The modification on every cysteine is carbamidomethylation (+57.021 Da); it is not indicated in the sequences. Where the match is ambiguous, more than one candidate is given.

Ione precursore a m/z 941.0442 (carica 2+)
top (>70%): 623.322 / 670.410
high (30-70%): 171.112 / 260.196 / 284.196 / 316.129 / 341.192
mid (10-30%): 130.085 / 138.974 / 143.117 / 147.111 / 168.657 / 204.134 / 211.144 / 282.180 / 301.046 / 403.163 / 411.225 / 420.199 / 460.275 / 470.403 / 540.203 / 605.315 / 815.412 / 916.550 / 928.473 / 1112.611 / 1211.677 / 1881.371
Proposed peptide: AVILSSGSHLFVPLAELK (0.90)
Mods: none
Theoretical neutral mass: 1880.0771 Da
Error: -1.7 ppm
Explained intensity: 54%
Bond coverage: 8 of 17
From protein: Sigma-54 dependent transcriptional regulator (NITMOv2_0015, A0A0K2G6I8)
Position in protein: 636-653
Species: Nitrospira moscoviensis
Precursor neutral mass: 1880.074 Da
Order taken from the database: A1-V2, L4-L10, P13-L14, A15-E16
Fragment ions:
y6: 670.410
b3: 284.196
b2: 171.112
y2: 260.196
b12: 1211.677
y8: 916.550
internal-PLAE: 411.225
y1-NH3: 130.085
b11: 1112.611
internal-PLA: 282.180
internal-PL: 211.144
a2: 143.117
y1: 147.111
y4: 460.275

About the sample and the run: organism=Nitrospira moscoviensis. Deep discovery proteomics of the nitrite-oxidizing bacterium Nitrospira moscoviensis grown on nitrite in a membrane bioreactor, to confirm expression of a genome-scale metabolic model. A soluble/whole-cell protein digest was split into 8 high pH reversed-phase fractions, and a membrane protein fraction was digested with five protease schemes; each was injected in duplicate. The sample: run type: fraction series; strain: M-1; genome: NZ_CP011801.1; material: cells; medium: NOB mineral salts medium with nitrite; setting: membrane bioreactor, steady state; extract: soluble protein fraction, high pH reversed-phase fractionated; fraction: high pH fraction 7. Enzyme: trypsin. Instrument: Q Exactive.